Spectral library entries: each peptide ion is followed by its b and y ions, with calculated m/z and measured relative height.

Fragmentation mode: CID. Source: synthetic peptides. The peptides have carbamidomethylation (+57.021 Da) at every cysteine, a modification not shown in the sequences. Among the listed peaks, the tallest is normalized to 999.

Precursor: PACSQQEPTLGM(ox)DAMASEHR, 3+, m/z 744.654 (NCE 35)
221.114|11 "y3^2"
264.630|13 "y4^2"
300.148|28 "y5^2"
312.178|202 "y2"
329.128|82 "b3"
365.669|56 "y6^2"
401.187|102 "y7^2"
416.160|68 "b4"
441.220|77 "y3"
458.701|150 "y8^2"
528.253|165 "y4"
532.218|142 "y9^2"
544.218|157 "b5"
560.729|190 "y10^2"
599.290|427 "y5"
617.271|139 "y11^2"
667.795|239 "y12^2"
672.277|370 "b6"
716.321|999 "y13^2"
730.330|274 "y6"
780.843|205 "y14^2"
801.320|524 "b7"
801.367|524 "y7"
898.372|60 "b8"
908.901|51 "y16^2"
916.394|198 "y8"
952.417|189 "y17^2"
999.420|204 "b9"
1032.433|266 "y18^2"
1063.430|24 "y9"
1067.951|44 "y19^2"
1112.504|72 "b10"
1120.451|176 "y10"
1169.526|67 "b11"
1233.535|41 "y11"
1316.561|17 "b12"
1334.583|16 "y12"
1431.588|22 "b13"
1431.635|22 "y13"

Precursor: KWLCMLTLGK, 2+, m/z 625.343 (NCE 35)
204.134|81 "y2"
266.179|2 "y5^2"
315.182|51 "b2"
317.218|90 "y3"
360.172|4 "b5^2"
416.714|6 "b6^2"
418.266|130 "y4"
428.266|65 "b3"
467.238|16 "b7^2"
468.256|12 "y8^2"
523.780|15 "b8^2"
531.350|113 "y5"
561.296|141 "y9^2"
588.296|59 "b4"
662.391|140 "y6"
719.337|46 "b5"
822.421|422 "y7"
832.421|101 "b6"
933.469|89 "b7"
935.505|769 "y8"
1046.553|181 "b8"
1103.574|164 "b9"
1121.585|999 "y9"

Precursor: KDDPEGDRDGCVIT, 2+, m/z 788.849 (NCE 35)
233.150|3 "y2"
244.129|21 "b2"
332.218|3 "y3"
359.156|288 "b3"
379.154|3 "b7^2"
456.209|23 "b4"
457.204|6 "b8^2"
468.216|33 "y8^2"
492.249|10 "y4"
514.718|12 "b9^2"
543.228|20 "b10^2"
549.270|26 "y5"
561.248|7 "y10^2"
585.251|125 "b5"
609.775|30 "y11^2"
623.244|55 "b11^2"
642.273|20 "b6"
664.297|70 "y6"
667.288|12 "y12^2"
672.778|379 "b12^2"
724.802|29 "y13^2"
729.320|999 "b13^2"
757.300|208 "b7"
820.398|165 "y7"
913.401|27 "b8"
935.425|17 "y8"
992.447|102 "y9"
1028.428|165 "b9"
1085.449|13 "b10"
1121.489|17 "y10"
1218.542|709 "y11"
1245.480|9 "b11"
1333.569|82 "y12"
1344.548|18 "b12"
1448.596|65 "y13"
1457.633|2 "b13"

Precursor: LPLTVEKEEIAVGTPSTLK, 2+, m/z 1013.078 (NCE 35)
324.228|17 "b3"
361.245|37 "y3"
425.276|51 "b4"
437.256|20 "y9^2"
448.277|96 "y4"
520.287|6 "b9^2"
524.344|86 "b5"
545.329|479 "y5"
558.319|13 "y11^2"
612.348|41 "b11^2"
646.377|180 "y6"
653.387|159 "b6"
690.393|11 "b13^2"
703.398|958 "y7"
740.917|49 "b14^2"
751.409|26 "y14^2"
781.482|245 "b7"
789.443|21 "b15^2"
800.943|74 "y15^2"
802.467|455 "y8"
832.959|59 "b16^2"
851.467|349 "y16^2"
873.504|779 "y9"
883.483|113 "b17^2"
908.009|123 "y17^2"
910.524|175 "b8"
940.025|155 "b18^2"
956.536|381 "y18^2"
986.588|569 "y10"
1039.567|252 "b9"
1115.631|308 "y11"
1152.651|500 "b10"
1223.688|413 "b11"
1244.673|617 "y12"
1322.757|999 "b12"
1372.768|405 "y13"
1379.778|204 "b13"
1480.826|402 "b14"
1501.811|418 "y14"
1577.879|9 "b15"
1600.879|111 "y15"
1664.911|20 "b16"
1701.927|75 "y16"
1765.958|22 "b17"
1815.011|55 "y17"
1879.042|27 "b18"

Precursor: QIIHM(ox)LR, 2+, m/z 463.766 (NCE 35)
175.119|135 "y1"
242.150|253 "b2"
246.650|4 "b4^2"
286.652|390 "y4^2"
288.203|172 "y2"
320.168|3 "b5^2"
343.194|302 "y5^2"
355.234|116 "b3"
376.710|13 "b6^2"
399.736|46 "y6^2"
435.238|367 "y3"
492.293|58 "b4"
572.297|672 "y4"
639.328|68 "b5"
685.381|999 "y5"
752.412|96 "b6"
798.465|26 "y6"

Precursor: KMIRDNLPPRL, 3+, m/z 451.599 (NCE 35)
132.102|10 "y1"
187.117|1 "b3^2"
193.132|1 "y3^2"
241.658|48 "y4^2"
260.143|4 "b2"
288.203|10 "y2"
298.200|5 "y5^2"
322.681|49 "b5^2"
355.221|6 "y6^2"
373.227|9 "b3"
379.703|7 "b6^2"
385.256|63 "y3"
412.735|4 "y7^2"
436.245|82 "b7^2"
482.309|237 "y4"
490.785|30 "y8^2"
529.328|7 "b4"
533.297|4 "b9^2"
547.327|193 "y9^2"
595.393|14 "y5"
611.348|32 "b10^2"
612.848|999 "y10^2"
644.355|7 "b5"
709.436|49 "y6"
758.398|4 "b6"
824.462|2 "y7"
871.482|6 "b7"
980.564|1 "y8"
1093.648|1 "y9"

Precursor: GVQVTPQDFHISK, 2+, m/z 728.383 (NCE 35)
234.145|21 "y2"
285.156|109 "b3"
347.229|19 "y3"
384.224|75 "b4"
484.288|53 "y4"
485.272|238 "b5"
486.251|52 "y8^2"
536.775|26 "y9^2"
555.272|5 "b10^2"
582.325|7 "b6"
586.309|19 "y10^2"
631.356|88 "y5"
650.338|158 "y11^2"
655.330|9 "b12^2"
699.872|15 "y12^2"
710.383|100 "b7"
746.383|22 "y6"
825.410|37 "b8"
874.442|22 "y7"
971.495|999 "y8"
972.479|319 "b9"
1072.542|467 "y9"
1109.537|34 "b10"
1171.611|183 "y10"
1222.621|102 "b11"
1299.669|4 "y11"
1309.654|21 "b12"

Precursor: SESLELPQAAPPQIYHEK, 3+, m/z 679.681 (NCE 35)
217.082|75 "b2"
276.155|9 "y2"
304.114|32 "b3"
345.184|3 "y5^2"
413.214|6 "y3"
417.198|15 "b4"
506.267|288 "y8^2"
541.785|29 "y9^2"
546.241|45 "b5"
576.278|15 "y4"
577.304|17 "y10^2"
641.333|77 "y11^2"
659.325|114 "b6"
689.859|426 "y12^2"
746.401|339 "y13^2"
756.377|6 "b7"
810.923|457 "y14^2"
817.420|2 "y6"
867.465|196 "y15^2"
881.444|5 "b16^2"
884.436|7 "b8"
910.981|999 "y16^2"
914.473|16 "y7"
945.965|5 "b17^2"
955.473|19 "b9"
975.502|6 "y17^2"
1011.526|136 "y8"
1026.510|50 "b10"
1082.563|17 "y9"
1123.563|1 "b11"
1153.600|14 "y10"
1281.659|1 "y11"

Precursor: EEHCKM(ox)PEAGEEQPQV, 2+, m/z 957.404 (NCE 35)
343.198|966 "y3"
396.151|25 "b3"
471.256|86 "y4"
529.208|26 "b8^2"
556.182|90 "b4"
593.237|14 "b10^2"
657.758|22 "b11^2"
684.277|58 "b5"
722.279|11 "b12^2"
729.341|43 "y6"
759.832|46 "y13^2"
786.309|417 "b13^2"
786.363|417 "y7"
828.361|407 "y14^2"
831.312|221 "b6"
834.835|176 "b14^2"
857.400|257 "y8"
892.883|162 "y15^2"
898.864|134 "b15^2"
928.365|55 "b7"
986.443|63 "y9"
1057.408|210 "b8"
1083.495|770 "y10"
1128.445|291 "b9"
1185.466|124 "b10"
1230.531|207 "y11"
1314.509|117 "b11"
1358.626|94 "y12"
1443.552|259 "b12"
1518.656|139 "y13"
1571.610|999 "b13"
1668.663|11 "b14"